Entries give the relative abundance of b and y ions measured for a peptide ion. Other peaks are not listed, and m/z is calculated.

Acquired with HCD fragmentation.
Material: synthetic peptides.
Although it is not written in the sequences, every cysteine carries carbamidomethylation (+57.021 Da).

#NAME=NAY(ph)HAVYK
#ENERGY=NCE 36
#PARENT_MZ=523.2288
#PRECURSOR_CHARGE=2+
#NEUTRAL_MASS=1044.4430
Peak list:
> 147.113; 999 <y1>
> 186.087; 160 <b2>
> 310.176; 480 <y2>
> 409.245; 80 <y3>
> 430.689; 290 <y6(2+)>
> 466.207; 280 <y7(2+)>
> 480.282; 290 <y4>
> 566.176; 280 <b4>
> 617.341; 330 <y5>
> 637.213; 400 <b5>
> 736.281; 270 <b6>
> 860.370; 150 <y6>

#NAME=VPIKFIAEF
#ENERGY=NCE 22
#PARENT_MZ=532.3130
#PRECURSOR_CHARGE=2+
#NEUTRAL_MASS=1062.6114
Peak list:
> 166.086; 240 <y1>
> 197.128; 90 <b2>
> 295.129; 70 <y2>
> 310.213; 20 <b3>
> 366.166; 40 <y3>
> 385.252; 10 <b7(2+)>
> 434.252; 20 <y7(2+)>
> 438.307; 10 <b4>
> 449.773; 210 <b8(2+)>
> 482.779; 999 <y8(2+)>
> 585.376; 10 <b5>
> 626.318; 20 <y5>
> 698.460; 90 <b6>
> 754.413; 60 <y6>
> 769.497; 200 <b7>
> 867.497; 150 <y7>
> 898.540; 280 <b8>
> 964.550; 140 <y8>

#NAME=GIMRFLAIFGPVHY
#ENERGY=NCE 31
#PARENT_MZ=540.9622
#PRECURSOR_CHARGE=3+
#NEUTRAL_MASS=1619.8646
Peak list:
> 171.113; 40 <b2>
> 182.081; 90 <y1>
> 258.134; 110 <y4(2+)>
> 286.645; 30 <y5(2+)>
> 319.140; 689 <y2>
> 359.707; 40 <b6(2+)>
> 360.179; 120 <y6(2+)>
> 395.226; 60 <b7(2+)>
> 418.208; 40 <y3>
> 451.768; 20 <b8(2+)>
> 458.254; 40 <b4>
> 515.261; 270 <y4>
> 572.283; 629 <y5>
> 605.323; 80 <b5>
> 718.407; 170 <b6>
> 719.351; 659 <y6>
> 725.887; 110 <y12(2+)>
> 789.444; 999 <b7>
> 832.435; 80 <y7>
> 902.528; 460 <b8>
> 1049.596; 20 <b9>

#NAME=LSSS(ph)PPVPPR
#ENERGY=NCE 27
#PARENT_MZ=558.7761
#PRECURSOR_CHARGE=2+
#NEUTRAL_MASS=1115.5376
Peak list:
> 175.119; 150 <y1>
> 201.123; 240 <b2>
> 272.172; 60 <y2>
> 283.176; 30 <y5(2+)>
> 331.703; 280 <y6(2+)>
> 369.224; 999 <y3>
> 455.154; 40 <b4>
> 565.346; 250 <y5>
> 662.398; 599 <y6>
> 916.429; 180 <y8>
> 1003.461; 160 <y9>

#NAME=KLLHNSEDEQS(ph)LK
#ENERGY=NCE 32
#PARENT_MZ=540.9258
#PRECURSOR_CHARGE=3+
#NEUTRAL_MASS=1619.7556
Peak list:
> 147.113; 999 <y1>
> 242.186; 100 <b2>
> 246.668; 216 <b4(2+)>
> 260.197; 416 <y2>
> 303.690; 350 <b5(2+)>
> 347.206; 266 <b6(2+)>
> 355.270; 100 <b3>
> 411.727; 283 <b7(2+)>
> 469.241; 300 <b8(2+)>
> 492.329; 566 <b4>
> 533.762; 183 <b9(2+)>
> 606.372; 117 <b5>
> 633.754; 83 <y10(2+)>
> 684.296; 117 <y5>
> 690.296; 133 <y11(2+)>
> 746.838; 117 <y12(2+)>
> 799.323; 400 <y6>
> 937.474; 100 <b8>
> 1015.398; 200 <y8>
> 1129.441; 100 <y9>

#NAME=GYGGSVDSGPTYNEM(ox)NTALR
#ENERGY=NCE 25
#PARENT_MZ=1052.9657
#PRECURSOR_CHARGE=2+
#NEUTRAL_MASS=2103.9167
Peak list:
> 175.119; 444 <y1>
> 359.240; 389 <y3>
> 422.167; 278 <b5>
> 574.331; 222 <y5>
> 636.262; 333 <b7>
> 723.294; 278 <b8>
> 842.386; 278 <y15(2+)>
> 850.409; 333 <y7>
> 885.902; 222 <y16(2+)>
> 942.923; 500 <y18(2+)>
> 964.452; 500 <y8>
> 1127.515; 333 <y9>
> 1325.615; 999 <y11>
> 1382.637; 999 <y12>
> 1469.669; 721 <y13>
> 1584.696; 721 <y14>

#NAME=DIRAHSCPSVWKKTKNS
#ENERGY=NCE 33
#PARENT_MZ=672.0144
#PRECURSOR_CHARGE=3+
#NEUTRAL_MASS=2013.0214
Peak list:
> 106.050; 886 <y1>
> 220.093; 338 <y2>
> 229.118; 98 <b2>
> 297.161; 253 <b5(2+)>
> 340.677; 281 <b6(2+)>
> 348.188; 225 <y3>
> 385.219; 169 <b3>
> 420.693; 999 <b7(2+)>
> 446.256; 155 <y7(2+)>
> 449.235; 183 <y4>
> 469.219; 169 <b8(2+)>
> 512.735; 942 <b9(2+)>
> 562.269; 521 <b10(2+)>
> 577.330; 521 <y5>
> 587.833; 689 <y10(2+)>
> 593.315; 661 <b5>
> 655.309; 197 <b11(2+)>
> 667.848; 155 <y11(2+)>
> 680.347; 521 <b6>
> 705.425; 521 <y6>
> 711.364; 183 <y12(2+)>
> 783.404; 253 <b13(2+)>
> 833.928; 338 <b14(2+)>
> 840.378; 802 <b7>
> 891.505; 886 <y7>
> 897.975; 281 <b15(2+)>
> 990.573; 211 <y8>
> 1174.658; 380 <y10>

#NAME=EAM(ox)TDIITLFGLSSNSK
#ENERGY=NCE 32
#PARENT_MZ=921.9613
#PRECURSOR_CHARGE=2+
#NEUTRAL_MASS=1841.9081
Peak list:
> 147.113; 30 <y1>
> 201.087; 30 <b2>
> 234.145; 50 <y2>
> 348.122; 210 <b3>
> 348.188; 80 <y3>
> 435.220; 200 <y4>
> 522.252; 420 <y5>
> 564.197; 190 <b5>
> 635.336; 130 <y6>
> 677.281; 210 <b6>
> 692.357; 659 <y7>
> 790.365; 60 <b7>
> 839.426; 789 <y8>
> 891.413; 50 <b8>
> 952.510; 380 <y9>
> 1004.497; 10 <b9>
> 1053.557; 999 <y10>
> 1151.565; 40 <b10>
> 1166.642; 819 <y11>
> 1279.726; 250 <y12>
> 1394.753; 140 <y13>
> 1495.800; 120 <y14>

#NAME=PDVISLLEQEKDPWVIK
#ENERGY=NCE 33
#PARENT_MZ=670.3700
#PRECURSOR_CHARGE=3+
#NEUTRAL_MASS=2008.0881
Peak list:
> 147.113; 260 <y1>
> 213.087; 999 <b2>
> 260.197; 280 <y2>
> 312.155; 639 <b3>
> 359.265; 100 <y3>
> 425.239; 100 <b4>
> 512.271; 60 <b5>
> 545.345; 30 <y4>
> 571.814; 10 <y9(2+)>
> 625.356; 60 <b6>
> 636.335; 50 <y10(2+)>
> 642.397; 689 <y5>
> 684.356; 40 <b12(2+)>
> 692.877; 80 <y11(2+)>
> 732.883; 10 <b13(2+)>
> 738.440; 30 <b7>
> 749.419; 40 <y12(2+)>
> 757.424; 70 <y6>
> 792.935; 180 <y13(2+)>
> 849.477; 110 <y14(2+)>
> 885.519; 70 <y7>
> 899.011; 50 <y15(2+)>
> 956.525; 70 <y16(2+)>
> 1014.562; 90 <y8>
> 1124.583; 20 <b10>
> 1142.620; 70 <y9>
> 1271.663; 130 <y10>
> 1367.705; 30 <b12>
> 1384.747; 60 <y11>
> 1584.863; 20 <y13>

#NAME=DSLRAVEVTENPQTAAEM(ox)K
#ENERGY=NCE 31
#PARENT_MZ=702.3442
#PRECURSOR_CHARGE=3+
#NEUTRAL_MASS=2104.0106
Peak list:
> 147.113; 60 <y1>
> 203.066; 20 <b2>
> 212.099; 10 <y3(2+)>
> 294.148; 270 <y2>
> 386.203; 110 <b7(2+)>
> 423.191; 110 <y3>
> 435.738; 40 <b8(2+)>
> 446.216; 999 <y8(2+)>
> 472.251; 50 <b4>
> 494.228; 360 <y4>
> 503.237; 70 <y9(2+)>
> 543.289; 60 <b5>
> 565.265; 240 <y5>
> 607.804; 10 <b11(2+)>
> 642.357; 270 <b6>
> 666.313; 569 <y6>
> 771.400; 959 <b7>
> 794.371; 140 <y7>
> 870.468; 759 <b8>
> 891.424; 869 <y8>
> 971.516; 320 <b9>
> 1005.467; 160 <y9>
> 1100.558; 509 <b10>
> 1134.510; 40 <y10>
> 1214.601; 599 <b11>
> 1235.557; 40 <y11>

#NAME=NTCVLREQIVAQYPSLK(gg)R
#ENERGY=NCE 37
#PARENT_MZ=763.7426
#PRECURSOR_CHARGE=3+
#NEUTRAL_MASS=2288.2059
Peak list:
> 175.119; 160 <y1>
> 216.098; 80 <b2>
> 357.716; 140 <y5(2+)>
> 376.129; 30 <b3>
> 417.257; 30 <y2>
> 437.216; 30 <b7(2+)>
> 475.197; 20 <b4>
> 501.245; 100 <b8(2+)>
> 530.341; 40 <y3>
> 557.787; 60 <b9(2+)>
> 617.373; 140 <y4>
> 714.426; 999 <y5>
> 744.382; 40 <b6>
> 851.473; 20 <y13(2+)>
> 873.425; 50 <b7>
> 877.489; 280 <y6>
> 957.550; 50 <y15(2+)>
> 1001.483; 290 <b8>
> 1005.548; 150 <y7>
> 1037.565; 100 <y16(2+)>
> 1076.585; 270 <y8>
> 1114.567; 200 <b9>
> 1175.653; 80 <y9>
> 1213.636; 70 <b10>
> 1284.673; 100 <b11>
> 1412.731; 50 <b12>

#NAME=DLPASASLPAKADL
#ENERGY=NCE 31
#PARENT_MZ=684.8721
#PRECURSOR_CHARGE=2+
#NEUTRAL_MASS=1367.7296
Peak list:
> 132.102; 100 <y1>
> 229.118; 180 <b2>
> 247.129; 60 <y2>
> 318.166; 20 <y3>
> 326.171; 130 <b3>
> 397.208; 70 <b4>
> 443.256; 10 <y9(2+)>
> 446.261; 140 <y4>
> 484.240; 50 <b5>
> 517.298; 40 <y5>
> 555.277; 30 <b6>
> 561.811; 220 <b12(2+)>
> 570.817; 969 <y12(2+)>
> 614.351; 999 <y6>
> 642.309; 60 <b7>
> 727.435; 190 <y7>
> 755.393; 20 <b8>
> 814.467; 270 <y8>
> 885.504; 160 <y9>
> 972.536; 340 <y10>
> 1043.573; 140 <y11>
> 1122.615; 30 <b12>
> 1140.626; 180 <y12>
> 1237.642; 20 <b13>